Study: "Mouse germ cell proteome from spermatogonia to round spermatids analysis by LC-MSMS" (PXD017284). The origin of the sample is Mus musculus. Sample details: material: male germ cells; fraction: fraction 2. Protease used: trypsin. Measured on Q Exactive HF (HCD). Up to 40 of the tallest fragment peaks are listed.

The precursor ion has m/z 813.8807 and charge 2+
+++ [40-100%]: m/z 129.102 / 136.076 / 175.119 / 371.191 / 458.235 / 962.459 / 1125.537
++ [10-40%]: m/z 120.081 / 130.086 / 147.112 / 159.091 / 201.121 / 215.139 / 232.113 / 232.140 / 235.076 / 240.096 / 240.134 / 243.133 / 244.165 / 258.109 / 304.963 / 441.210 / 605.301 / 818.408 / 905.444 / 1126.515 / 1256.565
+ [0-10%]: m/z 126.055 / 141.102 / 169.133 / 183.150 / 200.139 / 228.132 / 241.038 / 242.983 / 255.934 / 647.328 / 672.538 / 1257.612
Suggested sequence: LEQMYGSNVFPEGR
Probability correct: 99%
PTMs: none
Chemical formula: C71H107N19O23S
Precursor mass error: -2.4 ppm
Share of listed intensity explained: 65%
Organism: Mus musculus
Order taken from the database: L1-E2, N8-V9, P11-E12
Fragment ions: 175.119 is y1 | 232.140 is y2 | 458.235 is y4 | 605.301 is y5 | 818.408 is y7 | 905.444 is y8 | 962.459 is y9 | 1125.537 is y10 | 1256.565 is y11 | 243.133 is b2 | 371.191 is b3 | 441.210 is y4-NH3 | 215.139 is a2 | 240.096 is internal EQ-H2O | 258.109 is internal EQ | 120.081 is imm. F | 136.076 is imm. Y